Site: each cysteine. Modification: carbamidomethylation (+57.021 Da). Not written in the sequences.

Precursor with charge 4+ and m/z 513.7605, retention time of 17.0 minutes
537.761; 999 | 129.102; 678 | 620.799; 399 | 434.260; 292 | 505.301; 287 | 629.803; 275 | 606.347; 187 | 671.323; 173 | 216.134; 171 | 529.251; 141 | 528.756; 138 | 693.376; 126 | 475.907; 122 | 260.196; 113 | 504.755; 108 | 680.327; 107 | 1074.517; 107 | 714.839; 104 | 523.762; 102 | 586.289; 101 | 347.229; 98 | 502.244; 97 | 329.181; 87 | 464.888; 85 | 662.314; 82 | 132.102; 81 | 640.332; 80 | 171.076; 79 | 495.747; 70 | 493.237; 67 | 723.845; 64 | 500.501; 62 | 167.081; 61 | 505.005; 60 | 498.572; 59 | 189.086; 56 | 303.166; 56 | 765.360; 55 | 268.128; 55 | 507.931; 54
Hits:
- KKEDRSDGSAPSTSTASSKL [99%]
Modified residues: none
Chemical formula: C82H142N26O35
Precursor error: -0.1 ppm
Cleavages seen: 12 of 19
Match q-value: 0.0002
Source protein: RNA-binding protein 15 (RBM15, Q96T37)
Residues: 744-763
Precursor neutral mass: 2051.013 Da
Marked peaks: b2²⁺ 129.10; y1 132.10; ST-H2O internal 171.08; ST internal 189.09; SK internal 216.13; y2 260.20; SSK internal 303.17; y3 347.23; y4 434.26; b9-H2O²⁺ 493.24; b9²⁺ 502.24; y5 505.30; b10-H2O²⁺ 528.76; b10-NH3²⁺ 529.25; b10²⁺ 537.76; b11²⁺ 586.29; y6 606.35; b12-H2O²⁺ 620.80; b12²⁺ 629.80; b13-H2O²⁺ 671.32; b13²⁺ 680.33; y7 693.38; b14-H2O²⁺ 714.84; b14²⁺ 723.85; b15-H2O²⁺ 765.36; b10 1074.52

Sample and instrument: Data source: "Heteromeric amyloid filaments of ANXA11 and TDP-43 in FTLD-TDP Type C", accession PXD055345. The sample was sourced from Homo sapiens. Sample conditions: material: prefrontal cortex, sarkosyl-insoluble filament extract; clinical group: FTLD-TDP type C; extract: sarkosyl-insoluble, chymotrypsin digest; fraction: 1. The digestion used chymotrypsin. Instrument used: Q Exactive Plus. Fragmentation used: HCD.